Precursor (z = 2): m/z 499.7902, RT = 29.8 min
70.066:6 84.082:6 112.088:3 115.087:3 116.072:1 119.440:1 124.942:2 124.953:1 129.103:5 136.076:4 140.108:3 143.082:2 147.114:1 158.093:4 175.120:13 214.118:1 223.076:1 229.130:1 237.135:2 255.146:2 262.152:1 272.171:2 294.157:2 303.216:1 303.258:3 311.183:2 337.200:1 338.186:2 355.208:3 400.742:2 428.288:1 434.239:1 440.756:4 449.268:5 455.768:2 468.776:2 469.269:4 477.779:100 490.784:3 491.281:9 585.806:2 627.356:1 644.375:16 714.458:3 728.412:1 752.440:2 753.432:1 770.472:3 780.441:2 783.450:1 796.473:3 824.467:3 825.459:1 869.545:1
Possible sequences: {"TPRPLTSAR": "99%"}
Molecular formula: C42H75N15O13
Theoretical neutral mass: 997.5669 Da
Explained intensity: 32%
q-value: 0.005
Protein match: Ribosomal RNA processing protein 1 homolog A (RRP1, P56182)
Position in protein: 436-444
Taxon: Homo sapiens
Observed mass: 997.566 Da
Peak labels: 70.066: immonium P, 112.088: immonium R-NH3, 158.093: y1-NH3, 175.120: y1, 229.130: y2-NH3, 337.200: b3-H2O, 338.186: b3-NH3, 355.208: b3, 400.742: y7 2+, 434.239: y4, 440.756: y8-NH3 2+, 449.268: y8 2+, 490.784: parent-H2O 2+, 491.281: parent-NH3 2+, 644.375: y6, 753.432: b7, 783.450: y7-NH3, 796.473: a8, 824.467: b8

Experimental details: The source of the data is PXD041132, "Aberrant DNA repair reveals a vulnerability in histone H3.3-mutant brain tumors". Sample source (organism): Homo sapiens. Recorded for this sample: strain: U2OS; material: cells (histone gel bands from total extract). Enzyme: trypsin. Fragmentation by HCD; spectra measured on Q Exactive HF.